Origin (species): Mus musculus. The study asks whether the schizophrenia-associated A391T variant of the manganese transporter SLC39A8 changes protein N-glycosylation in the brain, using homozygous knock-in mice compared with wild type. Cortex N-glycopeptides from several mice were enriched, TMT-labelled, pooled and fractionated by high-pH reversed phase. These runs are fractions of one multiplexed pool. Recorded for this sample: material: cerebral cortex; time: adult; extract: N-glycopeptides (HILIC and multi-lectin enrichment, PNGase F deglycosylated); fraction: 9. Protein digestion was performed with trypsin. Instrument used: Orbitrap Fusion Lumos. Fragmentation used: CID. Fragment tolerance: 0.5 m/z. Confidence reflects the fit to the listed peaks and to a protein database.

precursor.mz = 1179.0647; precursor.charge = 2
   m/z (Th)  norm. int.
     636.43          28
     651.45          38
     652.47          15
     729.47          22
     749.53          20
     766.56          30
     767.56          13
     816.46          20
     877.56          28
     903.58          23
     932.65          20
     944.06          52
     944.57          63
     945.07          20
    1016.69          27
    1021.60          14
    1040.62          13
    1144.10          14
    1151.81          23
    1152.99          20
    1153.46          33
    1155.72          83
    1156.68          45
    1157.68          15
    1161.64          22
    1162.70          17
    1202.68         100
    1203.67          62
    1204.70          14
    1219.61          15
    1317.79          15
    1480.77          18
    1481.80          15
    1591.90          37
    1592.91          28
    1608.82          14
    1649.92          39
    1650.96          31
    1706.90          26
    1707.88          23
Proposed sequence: [TMT6plex]-MFQIQYN[Deamidated]GTYDDTLVYR (90%)
Mods: a TMT 6/10/11-plex tag on the N-terminus and deamidation on N7
Precursor error: -4.2 ppm
Share of listed intensity explained: 56%
Backbone bonds with an ion: 7 of 16
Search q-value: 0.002
Stretches of unproven order: M1-Q3, G8-D11, T13-R17
Interpreted peaks: 1202.68: y10; 1155.72: b7; 1203.67: y10 isotope; 1156.68: b7 isotope; 651.45: y5; 1591.90: b11; 766.56: y6; 1592.91: b11 isotope; 636.43: b3; 877.56: b5; 1706.90: b12; 1707.88: b12 isotope; 749.53: b4; 1480.77: y12; 1317.79: y11; 652.47: y5 isotope; 1481.80: y12 isotope; 1608.82: y13; 1040.62: b6; 767.56: y6 isotope